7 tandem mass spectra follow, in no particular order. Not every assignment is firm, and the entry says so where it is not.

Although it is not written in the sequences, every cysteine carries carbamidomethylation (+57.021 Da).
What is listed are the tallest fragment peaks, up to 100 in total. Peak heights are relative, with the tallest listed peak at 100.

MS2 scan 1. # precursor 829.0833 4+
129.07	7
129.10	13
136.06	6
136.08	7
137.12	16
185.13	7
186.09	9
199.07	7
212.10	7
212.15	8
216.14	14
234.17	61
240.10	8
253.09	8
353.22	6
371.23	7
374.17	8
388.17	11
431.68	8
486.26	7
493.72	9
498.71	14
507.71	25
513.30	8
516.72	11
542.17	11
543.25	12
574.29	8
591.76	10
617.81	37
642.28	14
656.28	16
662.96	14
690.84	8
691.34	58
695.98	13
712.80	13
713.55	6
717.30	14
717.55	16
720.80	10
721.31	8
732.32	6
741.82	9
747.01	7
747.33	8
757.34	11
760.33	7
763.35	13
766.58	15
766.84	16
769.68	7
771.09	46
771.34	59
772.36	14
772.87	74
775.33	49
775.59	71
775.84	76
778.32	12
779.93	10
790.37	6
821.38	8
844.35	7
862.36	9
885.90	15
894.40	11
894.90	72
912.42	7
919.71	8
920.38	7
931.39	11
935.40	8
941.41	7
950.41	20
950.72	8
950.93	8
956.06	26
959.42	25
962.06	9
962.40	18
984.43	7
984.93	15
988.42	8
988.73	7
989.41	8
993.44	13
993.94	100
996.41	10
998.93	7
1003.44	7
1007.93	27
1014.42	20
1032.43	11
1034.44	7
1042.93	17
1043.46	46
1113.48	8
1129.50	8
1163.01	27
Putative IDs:
- K[Label:13C(6)15N(2)]PHDCESS[Phospho]TVS[Phospho]EEDYFSSHR[Label:13C(6)15N(4)]DELQSR[Label:13C(6)15N(4)] | 80%
- K[Label:13C(6)15N(2)]PHDCESST[Phospho]VS[Phospho]EEDYFSSHR[Label:13C(6)15N(4)]DELQSR[Label:13C(6)15N(4)] | 10%
- K[Label:13C(6)15N(2)]PHDCES[Phospho]STVS[Phospho]EEDYFSSHR[Label:13C(6)15N(4)]DELQSR[Label:13C(6)15N(4)] | 10%
The doubt is over which residue is modified.
From protein: Protein FAM83D (FAM83D, Q9H4H8) | Taxon: Homo sapiens
Marked peaks (first sequence):
| m/z | ion |
|---|---|
| 136.08 | imm Y |
| 185.13 | y1 |
| 234.17 | b2 |
| 253.09 | internal HD |
| 353.22 | b3-H2O |
| 371.23 | b3 |
| 388.17 | b6 2+ |
| 431.68 | b7 2+ |
| 486.26 | b4 |
| 513.30 | y4 |
| 516.72 | b9-H3PO4 2+ |
| 542.17 | internal HDCE |
| 574.29 | y9 2+ |
| 617.81 | y10 2+ |
| 691.34 | y11 2+ |
| 747.33 | a6 |
| 772.87 | y12 2+ |
| 775.33 | b6 |
| 821.38 | y13-H2O 2+ |
| 844.35 | b7-H2O |
| 862.36 | b7 |
| 885.90 | y14-H2O 2+ |
| 894.90 | y14 2+ |
| 931.39 | b8-H3PO4 |
| 950.41 | y15-H2O 2+ |
| 950.93 | y15-NH3 2+ |
| 959.42 | y15 2+ |
| 993.94 | y16-H3PO4 2+ |
| 1032.43 | b9-H3PO4 |
| 1042.93 | y16 2+ |

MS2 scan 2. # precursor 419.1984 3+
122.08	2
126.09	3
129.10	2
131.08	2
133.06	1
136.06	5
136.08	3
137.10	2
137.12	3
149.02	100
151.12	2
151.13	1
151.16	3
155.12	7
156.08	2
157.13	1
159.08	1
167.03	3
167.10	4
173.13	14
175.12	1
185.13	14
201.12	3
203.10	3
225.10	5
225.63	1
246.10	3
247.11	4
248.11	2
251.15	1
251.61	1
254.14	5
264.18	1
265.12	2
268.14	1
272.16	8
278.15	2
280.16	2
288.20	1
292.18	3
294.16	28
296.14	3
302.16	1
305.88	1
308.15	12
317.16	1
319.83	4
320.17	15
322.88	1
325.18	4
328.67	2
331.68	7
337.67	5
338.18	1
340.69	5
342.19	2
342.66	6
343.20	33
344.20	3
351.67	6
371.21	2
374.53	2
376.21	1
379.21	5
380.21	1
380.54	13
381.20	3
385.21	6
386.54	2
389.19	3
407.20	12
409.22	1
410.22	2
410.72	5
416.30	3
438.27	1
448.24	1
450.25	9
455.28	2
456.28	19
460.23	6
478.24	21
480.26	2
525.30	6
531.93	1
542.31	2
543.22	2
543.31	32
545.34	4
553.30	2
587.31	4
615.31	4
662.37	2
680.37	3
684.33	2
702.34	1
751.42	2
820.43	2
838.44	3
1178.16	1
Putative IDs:
- SLHS[Phospho]AHSLASR[Label:13C(6)15N(4)] | 80%
- S[Phospho]LHSAHSLASR[Label:13C(6)15N(4)] | 15%
The doubt is over which residue is modified.
From protein: Protein transport protein Sec16A (SEC16A, O15027) | Taxon: Homo sapiens
Marked peaks (first sequence):
| m/z | ion |
|---|---|
| 131.08 | internal AS-CO |
| 159.08 | internal AS |
| 173.13 | a2 |
| 185.13 | y1 |
| 201.12 | b2 |
| 225.10 | internal HS |
| 251.15 | internal LH |
| 272.16 | y2 |
| 296.14 | internal AHS |
| 308.15 | b6-H3PO4 2+ |
| 320.17 | b3-H2O |
| 331.68 | y6-H2O 2+ |
| 338.18 | internal HSL |
| 340.69 | y6 2+ |
| 343.20 | y3 |
| 344.20 | y3 isotope |
| 351.67 | b7-H3PO4 2+ |
| 376.21 | y7 2+ |
| 386.54 | parent-H3PO4 3+ |
| 407.20 | b4-H3PO4 |
| 409.22 | internal AHSL |
| 410.72 | y8-H3PO4 2+ |
| 438.27 | y4-H2O |
| 456.28 | y4 |
| 478.24 | b5-H3PO4 |
| 525.30 | y5-H2O |
| 543.31 | y5 |
| 615.31 | b6-H3PO4 |
| 662.37 | y6-H2O |
| 680.37 | y6 |
| 751.42 | y7 |
| 820.43 | y8-H3PO4 |

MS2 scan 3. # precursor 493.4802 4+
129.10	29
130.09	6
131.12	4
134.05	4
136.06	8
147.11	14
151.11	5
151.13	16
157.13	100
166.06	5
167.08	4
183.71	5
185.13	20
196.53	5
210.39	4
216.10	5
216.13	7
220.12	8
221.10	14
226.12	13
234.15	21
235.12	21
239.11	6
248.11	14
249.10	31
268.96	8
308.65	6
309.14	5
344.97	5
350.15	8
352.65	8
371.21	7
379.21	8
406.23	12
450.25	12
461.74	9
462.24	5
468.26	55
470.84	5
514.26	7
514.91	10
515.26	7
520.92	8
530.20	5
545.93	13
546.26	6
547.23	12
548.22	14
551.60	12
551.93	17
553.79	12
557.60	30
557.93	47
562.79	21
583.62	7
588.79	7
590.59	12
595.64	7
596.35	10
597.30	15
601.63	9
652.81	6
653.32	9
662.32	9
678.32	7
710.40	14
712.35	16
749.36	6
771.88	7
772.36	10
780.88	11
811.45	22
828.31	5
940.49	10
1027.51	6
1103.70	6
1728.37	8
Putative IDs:
- ALQHTES[Phospho]PSETNKPHSK | 98%
Elemental formula: C79H128N25O32P | Theoretical neutral mass: 1969.8895 Da | From protein: E3 ubiquitin-protein ligase TRIP12 (TRIP12, Q14669) | Taxon: Homo sapiens
Marked peaks:
| m/z | ion |
|---|---|
| 129.10 | y1-H2O |
| 130.09 | y1-NH3 |
| 147.11 | y1 |
| 157.13 | a2 |
| 185.13 | b2 |
| 216.10 | internal TN |
| 216.13 | y2-H2O |
| 221.10 | internal HT-H2O |
| 226.12 | y4-NH3 2+ |
| 234.15 | y2 |
| 235.12 | internal PH |
| 239.11 | internal HT |
| 371.21 | y3 |
| 379.21 | internal LQH |
| 406.23 | y7 2+ |
| 450.25 | b4 |
| 461.74 | y8-H2O 2+ |
| 462.24 | y8-NH3 2+ |
| 468.26 | y4 |
| 514.26 | y9 2+ |
| 553.79 | y10-H2O 2+ |
| 562.79 | y10 2+ |
| 596.35 | y5 |
| 597.30 | y11-H3PO4 2+ |
| 662.32 | b6-H2O |
| 710.40 | y6 |
| 712.35 | y13-H3PO4 2+ |
| 749.36 | b7-H3PO4 |
| 780.88 | y14-H3PO4 2+ |
| 811.45 | y7 |
| 940.49 | y8 |
| 1027.51 | y9 |

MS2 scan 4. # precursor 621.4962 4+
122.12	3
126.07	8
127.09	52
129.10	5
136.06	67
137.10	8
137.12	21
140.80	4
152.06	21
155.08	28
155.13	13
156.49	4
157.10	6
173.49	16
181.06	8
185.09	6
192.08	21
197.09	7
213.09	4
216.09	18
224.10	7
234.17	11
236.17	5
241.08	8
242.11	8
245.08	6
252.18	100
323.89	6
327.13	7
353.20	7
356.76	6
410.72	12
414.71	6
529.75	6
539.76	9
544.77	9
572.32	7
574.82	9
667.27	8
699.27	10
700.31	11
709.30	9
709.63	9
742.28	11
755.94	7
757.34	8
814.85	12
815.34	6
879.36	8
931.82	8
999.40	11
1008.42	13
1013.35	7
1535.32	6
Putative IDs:
- GPSQEEEDNHS[Phospho]DEEDR[Label:13C(6)15N(4)]ASEPK[Label:13C(6)15N(2)] | 98%
Elemental formula: C81[13C]12H142N23[15N]6O48P | Theoretical neutral mass: 2481.9524 Da | From protein: Zinc finger CCCH domain-containing protein 18 (ZC3H18, Q86VM9) | Taxon: Homo sapiens
Marked peaks:
| m/z | ion |
|---|---|
| 127.09 | a2 |
| 137.12 | y1-H2O |
| 155.08 | b2 |
| 155.13 | y1 |
| 157.10 | internal PS-CO |
| 185.09 | internal PS |
| 216.09 | internal SQ |
| 224.10 | b3-H2O |
| 234.17 | y2-H2O |
| 242.11 | b3 |
| 245.08 | internal ED |
| 252.18 | y2 |
| 353.20 | y6 2+ |
| 410.72 | y7 2+ |
| 539.76 | y9 2+ |
| 700.31 | y12-H3PO4 2+ |
| 757.34 | y13-H3PO4 2+ |
| 814.85 | y14-H3PO4 2+ |
| 1008.42 | y17-H3PO4 2+ |

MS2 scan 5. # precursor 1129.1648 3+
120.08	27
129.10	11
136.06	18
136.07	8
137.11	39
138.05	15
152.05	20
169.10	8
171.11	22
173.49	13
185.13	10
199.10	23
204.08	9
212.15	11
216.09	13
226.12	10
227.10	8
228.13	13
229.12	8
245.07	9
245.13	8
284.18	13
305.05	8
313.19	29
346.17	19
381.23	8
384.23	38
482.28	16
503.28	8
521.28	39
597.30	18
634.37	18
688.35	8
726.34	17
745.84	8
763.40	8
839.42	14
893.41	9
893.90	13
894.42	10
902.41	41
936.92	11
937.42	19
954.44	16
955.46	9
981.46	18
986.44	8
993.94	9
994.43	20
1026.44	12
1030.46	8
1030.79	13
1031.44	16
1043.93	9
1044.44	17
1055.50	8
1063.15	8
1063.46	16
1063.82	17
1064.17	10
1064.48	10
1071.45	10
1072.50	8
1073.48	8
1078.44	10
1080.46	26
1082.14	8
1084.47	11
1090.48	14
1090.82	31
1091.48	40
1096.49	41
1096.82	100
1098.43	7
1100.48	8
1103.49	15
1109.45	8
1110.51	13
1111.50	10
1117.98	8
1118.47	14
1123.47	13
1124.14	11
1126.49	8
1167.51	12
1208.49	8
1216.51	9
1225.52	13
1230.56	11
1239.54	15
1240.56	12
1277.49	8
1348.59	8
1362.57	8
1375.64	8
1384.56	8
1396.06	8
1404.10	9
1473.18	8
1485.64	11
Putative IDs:
- TPFK[Label:13C(6)15N(2)]DEIDEFANS[Phospho]PSEDK[Label:13C(6)15N(2)]EESMEIHATGK[Label:13C(6)15N(2)] | 90%
- TPFK[Label:13C(6)15N(2)]DEIDEFANSPS[Phospho]EDK[Label:13C(6)15N(2)]EESMEIHATGK[Label:13C(6)15N(2)] | 10%
The doubt is over which residue is modified.
Elemental formula: C122[13C]18H214N29[15N]6O57PS | Theoretical neutral mass: 3384.4807 Da | From protein: Chromodomain-helicase-DNA-binding protein 7 (CHD7, Q9P2D1) | Taxon: Homo sapiens
Marked peaks (first sequence):
| m/z | ion |
|---|---|
| 120.08 | imm F |
| 137.11 | y1-H2O |
| 171.11 | a2 |
| 199.10 | b2 |
| 212.15 | y2 |
| 229.12 | internal ID |
| 245.07 | internal DE |
| 245.13 | internal PF |
| 284.18 | internal FK[Label:13C(6)15N(2)] |
| 313.19 | y3 |
| 346.17 | b3 |
| 381.23 | internal PFK[Label:13C(6)15N(2)] |
| 384.23 | y4 |
| 482.28 | b4 |
| 503.28 | y5-H2O |
| 521.28 | y5 |
| 597.30 | b5 |
| 634.37 | y6 |
| 688.35 | y12 2+ |
| 726.34 | b6 |
| 745.84 | y13 2+ |
| 763.40 | y7 |
| 839.42 | b7 |
| 893.41 | y16-H2O 2+ |
| 893.90 | y16-NH3 2+ |
| 902.41 | y16 2+ |
| 936.92 | y17-H3PO4 2+ |
| 937.42 | b8-NH3 |
| 954.44 | b8 |
| 981.46 | y9 |
| 993.94 | y18-H3PO4 2+ |
| 994.43 | y18-H3PO4 2+ isotope |
| 1078.44 | y19 2+ |
| 1096.49 | parent-H3PO4 3+ |
| 1096.82 | parent-H3PO4 3+ isotope |
| 1110.51 | y10 |
| 1111.50 | y10 isotope |
| 1123.47 | parent-NH3 3+ |
| 1167.51 | y21-H3PO4 2+ |
| 1216.51 | y21 2+ |
| 1230.56 | b10 |
| 1239.54 | y11 |
| 1375.64 | y12 |

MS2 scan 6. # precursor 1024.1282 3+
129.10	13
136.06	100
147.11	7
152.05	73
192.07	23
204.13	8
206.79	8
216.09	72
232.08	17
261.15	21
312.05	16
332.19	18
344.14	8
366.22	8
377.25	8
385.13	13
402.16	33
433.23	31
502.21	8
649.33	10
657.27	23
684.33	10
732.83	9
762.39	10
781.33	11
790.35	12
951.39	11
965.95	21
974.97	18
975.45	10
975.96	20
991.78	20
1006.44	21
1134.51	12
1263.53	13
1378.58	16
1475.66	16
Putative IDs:
- KDSENT[Phospho]PVKGGTVADLDEQDEETVTAGGK | 60%
- KDS[Phospho]ENTPVKGGTVADLDEQDEETVTAGGK | 35%
- KDSENTPVKGGT[Phospho]VADLDEQDEETVTAGGK | 5%
The doubt is over which residue is modified.
From protein: SWI/SNF complex subunit SMARCC1 (SMARCC1, Q92922) | Taxon: Homo sapiens
Marked peaks (first sequence):
| m/z | ion |
|---|---|
| 129.10 | y1-H2O |
| 147.11 | y1 |
| 204.13 | y2 |
| 261.15 | y3 |
| 332.19 | y4 |
| 344.14 | internal DLD |
| 433.23 | y5 |
| 657.27 | b6-H3PO4 |
| 732.83 | b14 2+ |
| 762.39 | y8 |
| 781.33 | b15-H2O 2+ |
| 790.35 | b15 2+ |
| 951.39 | b8 |
| 1006.44 | y10 |
| 1134.51 | y11 |
| 1263.53 | y12 |
| 1378.58 | y13 |

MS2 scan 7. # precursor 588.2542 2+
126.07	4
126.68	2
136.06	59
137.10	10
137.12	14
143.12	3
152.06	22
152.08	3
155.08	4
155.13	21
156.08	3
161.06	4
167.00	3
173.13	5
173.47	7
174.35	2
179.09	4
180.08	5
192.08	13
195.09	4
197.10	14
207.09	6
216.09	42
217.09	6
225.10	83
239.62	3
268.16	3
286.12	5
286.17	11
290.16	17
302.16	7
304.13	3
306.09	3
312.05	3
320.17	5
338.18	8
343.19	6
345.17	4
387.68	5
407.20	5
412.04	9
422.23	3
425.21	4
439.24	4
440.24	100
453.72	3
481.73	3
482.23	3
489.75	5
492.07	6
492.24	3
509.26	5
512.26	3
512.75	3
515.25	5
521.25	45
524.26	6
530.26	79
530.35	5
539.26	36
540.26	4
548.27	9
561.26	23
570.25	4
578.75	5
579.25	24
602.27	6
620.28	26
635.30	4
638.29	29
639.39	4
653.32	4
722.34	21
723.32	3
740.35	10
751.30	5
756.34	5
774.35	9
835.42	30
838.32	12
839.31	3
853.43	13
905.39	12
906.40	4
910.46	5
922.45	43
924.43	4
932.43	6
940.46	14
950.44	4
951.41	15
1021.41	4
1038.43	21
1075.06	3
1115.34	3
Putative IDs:
- HSLSGSS[Phospho]PGMK[Label:13C(6)15N(2)] | 90%
- HSLSGS[Phospho]SPGMK[Label:13C(6)15N(2)] | 5%
The doubt is over which residue is modified.
Elemental formula: C38[13C]6H75N12[15N]2O19PS | Theoretical neutral mass: 1174.4933 Da | From protein: Serine/arginine repetitive matrix protein 2 (SRRM2, Q9UQ35) | Taxon: Homo sapiens
Marked peaks (first sequence):
| m/z | ion |
|---|---|
| 137.12 | y1-H2O |
| 155.08 | internal PG |
| 155.13 | y1 |
| 197.10 | a2 |
| 207.09 | b2-H2O |
| 225.10 | b2 |
| 268.16 | y2-H2O |
| 286.12 | internal PGM |
| 286.17 | y2 |
| 320.17 | b3-H2O |
| 338.18 | b3 |
| 343.19 | y3 |
| 345.17 | internal SLSG |
| 407.20 | b4-H2O |
| 422.23 | y4-H2O |
| 425.21 | b4 |
| 440.24 | y4 |
| 482.23 | b5 |
| 509.26 | y5-H3PO4 |
| 539.26 | parent-H3PO4 2+ |
| 579.25 | parent-H2O 2+ |
| 638.29 | b7-H3PO4 |
| 653.32 | y7-H3PO4 |
| 740.35 | y8-H3PO4 |
| 751.30 | y7 |
| 838.32 | y8 |
| 853.43 | y9-H3PO4 |
| 940.46 | y10-H3PO4 |
| 951.41 | y9 |
| 1038.43 | y10 |

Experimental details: The origin of the sample is Homo sapiens. Acquisition instrument: Orbitrap Fusion.